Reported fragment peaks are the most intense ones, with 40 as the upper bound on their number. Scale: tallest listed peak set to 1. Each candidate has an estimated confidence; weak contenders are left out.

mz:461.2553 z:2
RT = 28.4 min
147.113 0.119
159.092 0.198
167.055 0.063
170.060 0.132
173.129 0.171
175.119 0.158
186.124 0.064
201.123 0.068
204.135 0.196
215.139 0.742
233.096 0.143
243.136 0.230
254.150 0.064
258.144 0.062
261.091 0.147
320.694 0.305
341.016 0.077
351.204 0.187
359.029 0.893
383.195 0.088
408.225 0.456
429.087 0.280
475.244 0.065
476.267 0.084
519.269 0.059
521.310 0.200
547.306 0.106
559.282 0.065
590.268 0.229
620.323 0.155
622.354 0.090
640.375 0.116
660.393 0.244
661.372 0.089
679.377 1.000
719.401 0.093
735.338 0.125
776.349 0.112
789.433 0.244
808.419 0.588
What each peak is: {"147.113": "y1 +K", "204.135": "y2 +G", "351.204": "y3 +F", "408.225": "y4 +G", "521.310": "y5 +I", "622.354": "y6 +T", "679.377": "y7 +G", "808.419": "y8 +E", "243.136": "b2 +LE", "186.124": "y2-H2O", "661.372": "y7-H2O", "383.195": "b4-H2O", "215.139": "a2"}
Proposed peptide: LEGTIGFGK
Certainty: 99%
Mods: none
Formula: C42H68N10O13
Calculated mass: 920.4967 Da
Precursor mass error: -0.7 ppm
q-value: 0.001
Precursor neutral mass: 920.496 Da
Order taken from the database: none

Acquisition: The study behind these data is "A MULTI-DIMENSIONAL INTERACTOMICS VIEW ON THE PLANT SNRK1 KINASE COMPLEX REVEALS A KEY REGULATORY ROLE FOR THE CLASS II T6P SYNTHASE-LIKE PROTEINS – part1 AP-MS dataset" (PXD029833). Organism: Arabidopsis thaliana. Protein digestion was performed with trypsin.